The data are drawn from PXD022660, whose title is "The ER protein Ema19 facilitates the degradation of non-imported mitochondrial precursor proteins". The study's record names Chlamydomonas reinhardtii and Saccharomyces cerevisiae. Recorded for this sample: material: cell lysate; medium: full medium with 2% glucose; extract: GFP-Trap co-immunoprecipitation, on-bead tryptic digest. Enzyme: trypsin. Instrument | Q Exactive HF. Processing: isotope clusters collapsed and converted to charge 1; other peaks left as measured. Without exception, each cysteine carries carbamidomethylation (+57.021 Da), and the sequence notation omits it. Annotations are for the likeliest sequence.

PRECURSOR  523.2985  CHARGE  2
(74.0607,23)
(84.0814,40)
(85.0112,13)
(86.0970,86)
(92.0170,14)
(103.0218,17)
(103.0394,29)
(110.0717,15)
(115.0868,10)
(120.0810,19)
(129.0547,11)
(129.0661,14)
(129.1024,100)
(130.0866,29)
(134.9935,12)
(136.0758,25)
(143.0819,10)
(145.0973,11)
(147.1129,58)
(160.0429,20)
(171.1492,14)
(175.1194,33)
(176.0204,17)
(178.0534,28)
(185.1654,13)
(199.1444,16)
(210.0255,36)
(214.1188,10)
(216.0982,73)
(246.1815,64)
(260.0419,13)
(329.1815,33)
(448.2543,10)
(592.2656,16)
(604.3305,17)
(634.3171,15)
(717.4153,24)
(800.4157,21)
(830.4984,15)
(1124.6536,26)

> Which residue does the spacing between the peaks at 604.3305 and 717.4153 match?
It works out to 113.0848, which fits leucine or isoleucine (L/I) (residue mass 113.0841).

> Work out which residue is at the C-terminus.
It is lysine (K).

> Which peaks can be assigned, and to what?
y1 147.1129
y2 246.1815
y5 604.3305
y6 717.4153
y7 830.4984
b2 216.0982
b3 329.1815
b7 800.4157
y1-H2O 129.1024
y1-NH3 130.0866
a1 74.0607
Imm-K-NH3 84.0814
Imm-L/I 86.0970

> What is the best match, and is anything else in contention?
TNLLKDDVK [0.99]

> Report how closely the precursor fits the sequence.
Compared with the calculated m/z (523.2980), the error amounts to +0.9 ppm.

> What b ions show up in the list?
b2, b3 and b7.